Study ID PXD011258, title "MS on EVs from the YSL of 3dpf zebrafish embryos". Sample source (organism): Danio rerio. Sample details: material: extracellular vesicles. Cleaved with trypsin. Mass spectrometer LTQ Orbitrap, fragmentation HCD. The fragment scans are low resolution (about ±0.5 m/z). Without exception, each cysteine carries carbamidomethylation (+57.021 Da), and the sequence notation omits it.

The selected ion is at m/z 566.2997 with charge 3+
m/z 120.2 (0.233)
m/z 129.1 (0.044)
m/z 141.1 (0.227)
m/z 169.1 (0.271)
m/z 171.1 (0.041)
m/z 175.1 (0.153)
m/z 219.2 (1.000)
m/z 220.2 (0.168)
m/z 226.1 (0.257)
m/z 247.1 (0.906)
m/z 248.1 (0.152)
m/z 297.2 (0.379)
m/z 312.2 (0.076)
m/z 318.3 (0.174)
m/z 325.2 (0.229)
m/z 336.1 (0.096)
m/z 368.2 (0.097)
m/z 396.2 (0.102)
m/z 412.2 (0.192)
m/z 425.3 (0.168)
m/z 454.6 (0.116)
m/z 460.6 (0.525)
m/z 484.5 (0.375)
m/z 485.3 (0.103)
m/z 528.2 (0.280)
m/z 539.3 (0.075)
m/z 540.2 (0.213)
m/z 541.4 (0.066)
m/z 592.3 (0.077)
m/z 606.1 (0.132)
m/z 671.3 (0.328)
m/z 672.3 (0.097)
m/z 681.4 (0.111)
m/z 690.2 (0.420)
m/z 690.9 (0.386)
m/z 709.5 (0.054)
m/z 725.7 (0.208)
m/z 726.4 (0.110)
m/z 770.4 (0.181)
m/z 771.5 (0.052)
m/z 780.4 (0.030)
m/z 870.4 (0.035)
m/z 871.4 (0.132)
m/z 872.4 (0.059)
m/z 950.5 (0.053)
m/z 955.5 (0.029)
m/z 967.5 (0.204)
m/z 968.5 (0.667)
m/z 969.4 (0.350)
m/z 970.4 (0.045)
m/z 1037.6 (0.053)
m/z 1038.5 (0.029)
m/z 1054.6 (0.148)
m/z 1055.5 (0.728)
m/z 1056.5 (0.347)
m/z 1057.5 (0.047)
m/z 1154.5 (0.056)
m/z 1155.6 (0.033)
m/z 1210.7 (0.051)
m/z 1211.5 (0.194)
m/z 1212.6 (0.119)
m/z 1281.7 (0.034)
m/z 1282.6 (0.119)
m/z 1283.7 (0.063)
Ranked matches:
1. VFAPAGVSPTVMN(+0.98)LHR (98%)
Molecular formula: C76H121N21O21S | Calculated mass: 1695.8767 Da | Mass error: +0.4 ppm | Intensity explained: 70% | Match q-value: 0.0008 | Order not shown by the fragments: V1-F2
Peak identities: 120.2 [imm F], 175.1 [y_1], 219.2 [a_2], 247.1 [b_2], 312.2 [y_2], 318.3 [b_3], 336.1 [y_5^2+], 425.3 [y_3], 460.6 [y_13^3+], 484.5 [y_14^3+ or y_8^2+], 528.2 [y_9^2+], 540.2 [y_4], 541.4 [y_4 13C], 606.1 [y_11^2+], 671.3 [y_5], 672.3 [y_5 13C], 681.4 [y_13-H2O^2+], 690.2 [y_13^2+], 725.7 [y_14^2+], 770.4 [y_6], 771.5 [y_6 13C], 871.4 [y_7], 872.4 [y_7 13C], 950.5 [y_8-H2O], 968.5 [y_8], 969.4 [y_8 13C], 1037.6 [y_9-H2O], 1055.5 [y_9], 1056.5 [y_9 13C], 1154.5 [y_10], 1155.6 [y_10 13C], 1211.5 [y_11], 1212.6 [y_11 13C], 1282.6 [y_12], 1283.7 [y_12 13C]